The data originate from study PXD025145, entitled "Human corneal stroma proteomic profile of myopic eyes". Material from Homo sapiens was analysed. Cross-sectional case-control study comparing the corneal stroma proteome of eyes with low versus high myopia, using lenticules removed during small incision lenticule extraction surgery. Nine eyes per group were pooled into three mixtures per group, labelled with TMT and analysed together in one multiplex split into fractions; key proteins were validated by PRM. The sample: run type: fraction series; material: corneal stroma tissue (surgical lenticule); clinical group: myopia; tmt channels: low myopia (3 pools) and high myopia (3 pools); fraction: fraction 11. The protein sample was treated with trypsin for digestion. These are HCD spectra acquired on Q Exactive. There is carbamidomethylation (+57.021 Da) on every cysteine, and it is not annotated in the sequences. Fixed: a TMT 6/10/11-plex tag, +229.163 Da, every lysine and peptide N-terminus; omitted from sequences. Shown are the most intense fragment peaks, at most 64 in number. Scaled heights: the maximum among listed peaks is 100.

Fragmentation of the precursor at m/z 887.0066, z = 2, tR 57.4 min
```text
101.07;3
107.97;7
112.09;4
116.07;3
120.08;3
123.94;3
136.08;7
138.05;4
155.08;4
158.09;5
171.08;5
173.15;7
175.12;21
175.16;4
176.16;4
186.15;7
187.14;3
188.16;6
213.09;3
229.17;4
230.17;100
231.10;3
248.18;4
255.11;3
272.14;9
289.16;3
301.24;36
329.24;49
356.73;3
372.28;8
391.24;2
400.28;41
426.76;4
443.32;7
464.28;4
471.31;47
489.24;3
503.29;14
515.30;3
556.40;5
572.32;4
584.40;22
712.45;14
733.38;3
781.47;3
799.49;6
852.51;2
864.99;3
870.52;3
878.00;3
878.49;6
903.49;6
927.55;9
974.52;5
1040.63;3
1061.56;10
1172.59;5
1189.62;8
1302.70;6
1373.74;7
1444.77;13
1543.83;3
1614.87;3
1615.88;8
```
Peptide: VAAIQSAGLTETLNR, 0.99
Modifications: only the fixed ones | Molecular formula: C73[13C]4H134N21[15N]O25 | Calculated monoisotopic mass: 1771.9995 Da | Explained intensity: 81% | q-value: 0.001 | Source protein: Transforming growth factor-beta-induced protein ig-h3 (TGFBI, Q15582) | Taxon: Homo sapiens | Precursor neutral mass: 1771.999 Da
Matched peaks: Q immonium 101.07, R-17 immonium 112.09, y1-17 158.09, y1 175.12, TE-18 internal 213.09, whole tag 230.17, TE internal 231.10, y2-17 272.14, y2 289.16, a1 301.24, b1 329.24, a2 372.28, b2 400.28, a3 443.32, b3 471.31, y4 503.29, a4 556.40, b4 584.40, b5 712.45, y6 733.38, b6-18 781.47, b6 799.49, b7-18 852.51, b7 870.52, precursor-18^2 878.00, precursor-17^2 878.49, y8 903.49, b8 927.55, y9 974.52, b9 1040.63, y10 1061.56, y11-17 1172.59, y11 1189.62, y12 1302.70, y13 1373.74, y14 1444.77